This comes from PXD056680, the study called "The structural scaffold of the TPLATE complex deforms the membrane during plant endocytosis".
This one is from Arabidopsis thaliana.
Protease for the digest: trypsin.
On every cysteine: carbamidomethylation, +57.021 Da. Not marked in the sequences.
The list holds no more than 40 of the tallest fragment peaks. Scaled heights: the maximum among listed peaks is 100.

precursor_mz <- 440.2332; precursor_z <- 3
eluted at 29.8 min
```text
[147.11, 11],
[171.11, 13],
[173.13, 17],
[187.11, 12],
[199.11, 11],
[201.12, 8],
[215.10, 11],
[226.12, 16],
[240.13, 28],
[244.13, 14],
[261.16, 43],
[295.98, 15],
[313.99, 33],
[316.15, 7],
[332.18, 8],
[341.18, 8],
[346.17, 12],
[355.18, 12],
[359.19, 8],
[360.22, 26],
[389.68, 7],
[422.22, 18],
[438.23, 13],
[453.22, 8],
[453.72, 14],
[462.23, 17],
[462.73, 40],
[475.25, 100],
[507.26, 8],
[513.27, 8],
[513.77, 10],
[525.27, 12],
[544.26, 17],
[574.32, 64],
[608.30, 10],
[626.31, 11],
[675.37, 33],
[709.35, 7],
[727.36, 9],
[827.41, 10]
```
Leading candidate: EKPTSTTVDVNK (secure, 98%)
Modified residues: none
Chemical formula: C55H95N15O22
Calculated mass: 1317.6776 Da
Error: +0.1 ppm
Intensity explained: 62%
Cleavages seen: 6 of 11
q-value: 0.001
Observed mass: 1317.678 Da
Labelled peaks: 147.11 [y1+]; 171.11 [PT-CO internal]; 173.13 [TV-CO internal]; 187.11 [VD-CO internal]; 199.11 [PT internal]; 201.12 [TV internal]; 215.10 [VD internal]; 240.13 [b2-H2O+]; 244.13 [y2-NH3+]; 261.16 [y2+]; 316.15 [TVD internal]; 360.22 [y3+]; 438.23 [b4-H2O+]; 475.25 [y4+]; 525.27 [b5-H2O+]; 574.32 [y5+]; 626.31 [b6-H2O+]; 675.37 [y6+]; 727.36 [b7-H2O+]; 827.41 [b8-NH3+]